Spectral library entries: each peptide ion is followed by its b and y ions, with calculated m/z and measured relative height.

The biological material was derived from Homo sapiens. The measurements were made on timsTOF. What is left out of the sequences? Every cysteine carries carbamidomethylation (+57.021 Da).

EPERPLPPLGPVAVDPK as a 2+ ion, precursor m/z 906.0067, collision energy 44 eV
244.17 94 y2
359.19 75 y3
458.26 10 y4
529.30 63 y5
628.37 100 y6
722.38 9 b6
725.42 45 y7
782.44 50 y8
819.44 82 b7
1029.57 68 b9
1086.59 41 b10
1089.63 59 y11
1299.77 8 y13

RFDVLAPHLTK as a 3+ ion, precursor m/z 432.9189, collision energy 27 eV
248.16 35 y2
304.18 45 b2
361.24 54 y3
419.20 54 b3
497.29 46 y9 2+
498.30 43 y4
518.27 100 b4
595.36 59 y5
631.36 69 b5
666.39 11 y6
702.39 28 b6
779.48 33 y7

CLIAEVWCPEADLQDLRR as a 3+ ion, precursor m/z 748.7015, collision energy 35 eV
274.12 50 b2
387.21 45 b3
458.24 65 b4
587.29 32 b5
606.82 26 y10 2+
686.84 56 y11 2+
779.88 87 y12 2+
800.47 22 y6
829.41 100 y13 2+
893.93 62 y14 2+
929.45 81 y15 2+
985.99 56 y16 2+

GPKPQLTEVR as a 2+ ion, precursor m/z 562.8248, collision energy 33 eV
274.19 43 y2
283.18 38 b3
403.23 52 y3
504.28 46 y4
617.36 61 y5
745.42 54 y6
842.47 100 y7
851.46 24 b8
970.57 49 y8

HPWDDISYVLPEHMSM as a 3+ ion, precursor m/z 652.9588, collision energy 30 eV
368.13 19 y3
421.20 31 b3
422.69 55 y7 2+
426.19 76 b7 2+
505.19 22 y4
507.72 21 b8 2+
553.75 37 y9 2+
557.25 44 b9 2+
634.23 35 y5
731.29 100 y6
764.34 15 b6
844.37 13 y7
851.37 20 b7
943.44 25 y8
1014.43 25 b8
1106.50 19 y9
1113.50 13 b9
1226.58 16 b10

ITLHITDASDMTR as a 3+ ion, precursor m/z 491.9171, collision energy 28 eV
397.72 34 b7 2+
407.21 65 y3
465.28 41 b4
522.23 74 y4
573.76 61 y10 2+
578.37 34 b5
609.27 43 y5
630.31 38 y11 2+
679.41 32 b6
680.30 100 y6
680.83 60 y12 2+
794.44 52 b7
795.33 44 y7
865.48 39 b8
896.38 64 y8
952.51 30 b9
1009.46 54 y9
1146.52 14 y10